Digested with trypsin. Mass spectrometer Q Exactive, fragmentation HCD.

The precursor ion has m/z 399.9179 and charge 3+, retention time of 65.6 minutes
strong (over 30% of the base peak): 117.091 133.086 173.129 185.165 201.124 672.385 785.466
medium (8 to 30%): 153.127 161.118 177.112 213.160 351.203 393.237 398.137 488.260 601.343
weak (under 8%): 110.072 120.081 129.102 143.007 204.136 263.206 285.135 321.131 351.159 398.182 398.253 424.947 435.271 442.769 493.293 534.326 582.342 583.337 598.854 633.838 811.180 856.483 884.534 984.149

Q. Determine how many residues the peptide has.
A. 11 amino acid residues.

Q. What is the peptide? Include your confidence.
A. {"LVTVLAIHFGK": 0.99}

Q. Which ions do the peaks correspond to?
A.
H immonium: 110.072
F immonium: 120.081
y1-H2O: 129.102
int VT-CO: 173.129
a2: 185.165
int VT: 201.124
y2: 204.136
b2: 213.160
int HF: 285.135
y3: 351.203
y7^2: 393.237
int LAIH: 435.271
y8^2: 442.769
y4: 488.260
y9^2: 493.293
y5: 601.343
y6: 672.385
y7: 785.466
y8: 884.534

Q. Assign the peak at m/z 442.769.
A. The ion y8^2 gives the peak at m/z 442.769; it corresponds to the last 8 residues (VLAIHFGK), charge 2+.

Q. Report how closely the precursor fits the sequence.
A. The calculated m/z is 399.9167, so the error is +3.1 ppm.

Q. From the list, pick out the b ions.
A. b2.